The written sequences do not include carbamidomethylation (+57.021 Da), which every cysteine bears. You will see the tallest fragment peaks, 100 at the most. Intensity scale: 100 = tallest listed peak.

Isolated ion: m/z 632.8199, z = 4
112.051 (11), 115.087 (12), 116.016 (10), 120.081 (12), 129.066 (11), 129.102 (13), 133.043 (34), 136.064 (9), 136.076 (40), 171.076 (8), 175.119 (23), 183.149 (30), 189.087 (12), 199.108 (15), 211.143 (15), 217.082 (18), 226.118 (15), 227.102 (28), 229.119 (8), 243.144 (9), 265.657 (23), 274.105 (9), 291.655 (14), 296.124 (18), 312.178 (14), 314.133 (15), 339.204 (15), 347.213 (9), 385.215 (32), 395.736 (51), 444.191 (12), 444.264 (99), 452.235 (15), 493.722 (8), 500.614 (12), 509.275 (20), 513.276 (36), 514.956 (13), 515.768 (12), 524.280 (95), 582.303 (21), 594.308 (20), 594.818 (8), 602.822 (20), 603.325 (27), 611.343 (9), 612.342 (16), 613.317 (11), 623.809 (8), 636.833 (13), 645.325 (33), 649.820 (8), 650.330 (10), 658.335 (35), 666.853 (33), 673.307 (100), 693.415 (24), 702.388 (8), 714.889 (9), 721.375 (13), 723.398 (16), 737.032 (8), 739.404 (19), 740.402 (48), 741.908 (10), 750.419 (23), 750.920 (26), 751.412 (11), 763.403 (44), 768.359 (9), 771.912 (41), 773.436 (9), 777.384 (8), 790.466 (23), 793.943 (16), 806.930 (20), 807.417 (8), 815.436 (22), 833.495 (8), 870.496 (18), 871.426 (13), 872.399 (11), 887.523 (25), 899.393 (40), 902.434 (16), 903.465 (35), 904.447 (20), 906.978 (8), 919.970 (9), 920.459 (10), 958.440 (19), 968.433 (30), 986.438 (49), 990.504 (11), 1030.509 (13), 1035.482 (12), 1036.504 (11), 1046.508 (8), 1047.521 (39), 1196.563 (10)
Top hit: RLDQCPESPLQR[Deamidated]CPPPAPRPR [90%]
PTMs: citrullination on R12
Molecular formula: C106H174N36O32S2
Share of listed intensity explained: 60%
Backbone bonds with an ion: 13 of 20
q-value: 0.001
Protein: Keratinocyte proline-rich protein (KPRP, Q5T749)
Residues: 387-407
Measured neutral mass: 2527.250 Da
Fragment matches: [(673.31, "b5"), (444.26, "y8^2"), (524.28, "y9^2"), (395.74, "y7^2"), (986.44, "b8"), (763.40, "y13-NH3^2"), (771.91, "y13^2"), (899.39, "b7"), (513.28, "b4"), (658.34, "y11-NH3^2"), (133.04, "immonium C(cam)"), (666.85, "y11^2"), (385.22, "b3"), (183.15, "int. PL-CO"), (968.43, "b8-H2O"), (227.10, "int. PE"), (603.33, "y10^2+i"), (887.52, "y8"), (693.42, "y6"), (790.47, "y7"), (175.12, "y1"), (815.44, "y14^2"), (806.93, "y14-NH3^2"), (594.31, "y10-NH3^2"), (602.82, "y10^2"), (958.44, "b16-NH3^2"), (217.08, "int. ES"), (870.50, "y8-NH3"), (296.12, "int. PES-H2O"), (723.40, "y12^2"), (199.11, "int. PE-CO"), (314.13, "int. PES"), (211.14, "int. PL"), (339.20, "int. PLQ"), (1030.51, "y9-NH3"), (514.96, "y13^3"), (189.09, "int. ES-CO"), (515.77, "y9-NH3^2"), (1196.56, "b10"), (919.97, "y16-NH3^2"), (773.44, "y7-NH3"), (714.89, "y12-NH3^2"), (347.21, "y6^2"), (493.72, "b8^2"), (229.12, "int. LD")]

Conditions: Organism of origin: Homo sapiens. The sample: material: urine; method: Orbitrap Exploris 480, FAIMS 3 compensation voltages, 180 min gradient. Digestion of the proteins employed trypsin. MS/MS fragmentation: HCD.